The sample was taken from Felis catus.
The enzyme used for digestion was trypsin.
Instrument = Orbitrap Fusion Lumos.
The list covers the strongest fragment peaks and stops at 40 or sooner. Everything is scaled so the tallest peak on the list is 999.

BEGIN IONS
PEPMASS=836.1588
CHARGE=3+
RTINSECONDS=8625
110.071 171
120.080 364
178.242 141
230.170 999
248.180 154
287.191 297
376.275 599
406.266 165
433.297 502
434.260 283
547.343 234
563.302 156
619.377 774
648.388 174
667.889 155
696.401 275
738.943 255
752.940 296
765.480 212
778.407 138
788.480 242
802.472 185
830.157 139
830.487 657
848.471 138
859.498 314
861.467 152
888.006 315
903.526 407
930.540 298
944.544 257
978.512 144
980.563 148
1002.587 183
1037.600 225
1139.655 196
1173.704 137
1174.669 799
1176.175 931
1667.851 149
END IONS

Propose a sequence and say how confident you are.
{"(+229.16)-GFLTAEEK(+229.16)GLVNGLWGK(+229.16)": "almost certain"}

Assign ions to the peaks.
120.080: immonium F, 230.170: tag ion, 287.191: b1, 376.275: y1, 406.266: a2, 433.297: y2, 434.260: b2, 547.343: b3, 619.377: y3, 648.388: b4, 667.889: b8^2+, 696.401: b9^2+, 752.940: b10^2+, 765.480: y10^2+, 802.472: b11^2+, 830.157: prec-H2O^3+, 830.487: prec-NH3^3+, 848.471: b6, 859.498: b12^2+, 888.006: b13^2+, 903.526: y6, 944.544: b14^2+, 980.563: y14^2+, 1002.587: y7, 1037.600: b15^2+

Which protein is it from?
Hemoglobin subunit beta-A/B (HBB, P07412), residues 1 to 17.

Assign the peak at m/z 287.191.
mz=287.191; ion=b1; description=the first residue (G), charge 1+

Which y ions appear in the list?
y1, y2, y3, y6, y7, y10 and y14.